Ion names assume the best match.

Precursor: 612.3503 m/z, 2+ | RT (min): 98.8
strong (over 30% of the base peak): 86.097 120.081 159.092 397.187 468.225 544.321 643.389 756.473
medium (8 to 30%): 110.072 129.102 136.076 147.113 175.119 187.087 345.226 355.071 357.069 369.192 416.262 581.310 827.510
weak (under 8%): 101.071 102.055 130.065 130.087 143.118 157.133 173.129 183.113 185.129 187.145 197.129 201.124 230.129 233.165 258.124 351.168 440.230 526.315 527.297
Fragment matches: 86.097 [imm(L/I)]; 101.071 [imm(Q)]; 102.055 [imm(E)]; 157.133 [internal-AL-CO]; 159.092 [imm(W)]; 175.119 [y1]; 183.113 [a2]; 185.129 [internal-AL]; 230.129 [internal-WA-CO]; 258.124 [internal-WA]; 345.226 [y3]; 369.192 [a3]; 397.187 [b3]; 416.262 [y4]; 440.230 [a4]; 468.225 [b4]; 527.297 [y5-NH3]; 544.321 [y5]; 581.310 [b5]; 643.389 [y6]; 756.473 [y7]; 827.510 [y8]
Proposed peptide: (pyro)-EVWALVQAGIR
Match probability: 75%

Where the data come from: Material from Homo sapiens was analysed. Experimental condition: material: anti-Flag immunoprecipitate from whole-cell lysate; extract: Flag affinity pull-down, SDS-PAGE gel bands. Proteins were proteolysed with trypsin. Measured on Q Exactive HF (HCD).